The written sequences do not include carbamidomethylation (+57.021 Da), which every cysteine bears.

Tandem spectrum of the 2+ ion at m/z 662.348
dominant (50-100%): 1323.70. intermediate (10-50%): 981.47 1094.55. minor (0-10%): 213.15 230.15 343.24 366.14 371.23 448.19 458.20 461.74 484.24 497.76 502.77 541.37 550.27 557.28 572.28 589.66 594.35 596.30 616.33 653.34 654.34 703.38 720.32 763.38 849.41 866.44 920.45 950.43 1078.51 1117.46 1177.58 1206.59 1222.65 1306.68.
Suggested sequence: TKIDYSNQQVK
P(correct): 0.99
Alternatives: none
Molecular formula: C57H94N16O20; Monoisotopic mass: 1322.6830 Da; Matched intensity: 82%; Backbone bonds with an ion: 7 of 10; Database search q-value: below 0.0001; Observed mass: 1322.681 Da; Residues the ladder does not order: S6-Q9
Explained peaks: 343.24 [b(3)] | 458.20 [int(SNQQ)] | 653.34 [precursor-H2O^2] | 703.38 [y(6)] | 849.41 [y(7)-NH3] | 866.44 [y(7)] | 981.47 [y(8)] | 1078.51 [b(9)] | 1094.55 [y(9)] | 1177.58 [b(10)] | 1222.65 [y(10)] | 1323.70 [precursor]

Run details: Organism of origin: Flavobacterium johnsoniae. The protease used was trypsin. What were the spectra measured on? timsTOF Pro.